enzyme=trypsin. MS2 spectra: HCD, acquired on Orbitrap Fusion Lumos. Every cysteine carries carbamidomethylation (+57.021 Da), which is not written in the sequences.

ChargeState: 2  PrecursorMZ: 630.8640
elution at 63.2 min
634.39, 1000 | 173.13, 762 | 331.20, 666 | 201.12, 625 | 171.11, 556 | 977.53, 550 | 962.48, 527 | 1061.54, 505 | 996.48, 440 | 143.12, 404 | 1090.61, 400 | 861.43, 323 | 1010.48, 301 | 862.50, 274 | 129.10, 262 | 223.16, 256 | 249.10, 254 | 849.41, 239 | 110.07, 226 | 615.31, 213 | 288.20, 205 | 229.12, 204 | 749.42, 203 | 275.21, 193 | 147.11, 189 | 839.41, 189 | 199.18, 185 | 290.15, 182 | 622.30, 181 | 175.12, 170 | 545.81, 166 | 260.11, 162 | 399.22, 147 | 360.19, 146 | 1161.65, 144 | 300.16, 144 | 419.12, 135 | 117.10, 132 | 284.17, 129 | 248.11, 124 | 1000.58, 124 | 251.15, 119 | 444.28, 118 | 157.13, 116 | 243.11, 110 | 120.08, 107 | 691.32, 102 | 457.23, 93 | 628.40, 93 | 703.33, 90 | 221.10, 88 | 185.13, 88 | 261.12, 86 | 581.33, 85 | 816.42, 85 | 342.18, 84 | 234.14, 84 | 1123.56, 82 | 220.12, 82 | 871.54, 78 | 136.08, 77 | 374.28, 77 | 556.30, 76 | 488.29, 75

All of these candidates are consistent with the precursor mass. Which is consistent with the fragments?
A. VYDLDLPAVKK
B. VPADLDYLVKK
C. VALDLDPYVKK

Option C: VALDLDPYVKK.

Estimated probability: 0.99
What each peak is: y1-H2O = 129.10, imm. Y = 136.08, a2 = 143.12, y1 = 147.11, b2 = 171.11, y2 = 275.21, ALD internal = 300.16, PYV internal = 360.19, y3 = 374.28, b4 = 399.22, LDLD internal = 457.23, PYVK internal = 488.29, y9++ = 545.81, y10++ = 581.33, y5 = 634.39, y6 = 749.42, y7 = 862.50, y8 = 977.53, y9 = 1090.61, y10 = 1161.65
Likely interfering peptide: TVVTGIEMFHK, 2+, precursor 631.33. Ions: b2 = 201.12, y2 = 284.17, y5 = 691.32, y7 = 861.43, y8 = 962.48, y9 = 1061.54